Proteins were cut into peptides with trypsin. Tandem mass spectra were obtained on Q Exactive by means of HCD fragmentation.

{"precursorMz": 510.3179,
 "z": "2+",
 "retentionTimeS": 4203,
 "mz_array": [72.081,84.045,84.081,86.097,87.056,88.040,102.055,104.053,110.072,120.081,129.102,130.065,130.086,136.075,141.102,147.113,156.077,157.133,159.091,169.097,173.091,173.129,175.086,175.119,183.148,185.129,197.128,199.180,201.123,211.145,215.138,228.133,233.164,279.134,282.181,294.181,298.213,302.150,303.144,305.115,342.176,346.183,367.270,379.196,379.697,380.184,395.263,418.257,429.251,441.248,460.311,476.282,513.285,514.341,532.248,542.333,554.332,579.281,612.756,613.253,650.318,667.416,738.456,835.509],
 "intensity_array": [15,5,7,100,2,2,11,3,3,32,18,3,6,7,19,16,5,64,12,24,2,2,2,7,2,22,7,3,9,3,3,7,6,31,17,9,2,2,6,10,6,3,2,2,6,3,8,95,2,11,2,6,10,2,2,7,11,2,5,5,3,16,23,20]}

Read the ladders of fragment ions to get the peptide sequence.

The precursor is at m/z 510.3179, its charge is 2+, and its neutral mass is 1018.621 Da.

y ladder from the C-terminus, baseline water + proton = 19.018:
y1 147.113: +128.095 = K
y2 294.181: +147.068 = F
y3 441.248: +147.067 = F
y4 554.332: +113.084 = L/I
y5 667.416: +113.084 = L/I
y6 738.456: +71.040 = A
y7 835.509: +97.053 = P
End of the y ladder to MH+: 184.12 = possibly A + L/I (order not shown)

b series, reading in from the N-terminus, initial value a proton (1.007):
b2 185.129: +184.122 = possibly A + L/I (order not shown)
b3 282.181: +97.052 = P

Sequence with mass gaps: <gap 184.122>PALLFFK. L is written for L/I.

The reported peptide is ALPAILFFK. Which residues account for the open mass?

AL weighs 184.121, for the gap of 184.122.
The whole peptide comes to 1018.622 Da, against 1018.621 measured.

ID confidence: 99%
Assigned peaks: y1 +K (147.113); y2 +F (294.181); y3 +F (441.248); y4 +L (554.332); y5 +I (667.416); y6 +A (738.456); y7 +P (835.509); y7^2 (418.257); b2 +AL (185.129); b3 +P (282.181); y1-H2O (129.102); y1-NH3 (130.086); a2 (157.133); int PA-CO (141.102); int PA (169.097); int LP-CO (183.148); int LP (211.145); int AIL (298.213); int LPAI (395.263); int PAILF (542.333); Imm-K-NH3 (84.081); Imm-L/I (86.097); Imm-F (120.081)